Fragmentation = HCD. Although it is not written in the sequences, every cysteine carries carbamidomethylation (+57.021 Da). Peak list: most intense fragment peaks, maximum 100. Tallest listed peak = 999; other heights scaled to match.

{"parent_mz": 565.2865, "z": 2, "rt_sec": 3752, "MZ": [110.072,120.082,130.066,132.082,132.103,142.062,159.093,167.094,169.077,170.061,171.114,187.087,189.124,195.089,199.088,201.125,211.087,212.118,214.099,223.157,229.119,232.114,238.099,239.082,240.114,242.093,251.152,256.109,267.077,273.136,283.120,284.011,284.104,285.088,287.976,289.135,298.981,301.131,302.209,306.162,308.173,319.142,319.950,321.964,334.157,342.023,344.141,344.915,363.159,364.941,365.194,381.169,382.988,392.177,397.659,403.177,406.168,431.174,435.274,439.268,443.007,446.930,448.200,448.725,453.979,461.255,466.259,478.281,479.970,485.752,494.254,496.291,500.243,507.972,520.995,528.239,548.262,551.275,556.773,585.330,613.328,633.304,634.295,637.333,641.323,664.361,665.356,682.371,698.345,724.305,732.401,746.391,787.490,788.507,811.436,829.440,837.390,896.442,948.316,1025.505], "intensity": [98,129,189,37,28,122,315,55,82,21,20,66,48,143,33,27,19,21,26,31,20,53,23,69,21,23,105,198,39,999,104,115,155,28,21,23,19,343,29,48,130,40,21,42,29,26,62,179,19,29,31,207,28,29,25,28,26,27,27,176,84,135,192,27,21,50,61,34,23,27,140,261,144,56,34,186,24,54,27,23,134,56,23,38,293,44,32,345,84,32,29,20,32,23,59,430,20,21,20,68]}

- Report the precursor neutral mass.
  1128.558 Da, obtained as 2 × (m/z − 1.00728).

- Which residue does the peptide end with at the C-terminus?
  L/I, leucine or isoleucine.

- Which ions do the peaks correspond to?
  273.136: a2
829.440: y7
682.371: y6
301.131: b2
159.093: W immonium
496.291: y5
381.169: int. WGH
448.200: b3
528.239: int. FWGH
439.268: y4
284.104: b2-NH3
195.089: int. GH
494.254: int. WGHL
308.173: int. GHL
120.082: F immonium
251.152: int. HL
283.120: b2-H2O
110.072: H immonium
167.094: int. GH-CO
306.162: int. WF-CO
189.124: y2
365.194: int. GHLG
223.157: int. HL-CO
334.157: int. WF
302.209: y3
132.103: y1
431.174: b3-NH3
556.773: parent-NH3^2
406.168: b6-NH3^2
171.114: y2-H2O

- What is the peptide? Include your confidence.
  NWFWGHLGL
Posterior probability: 99%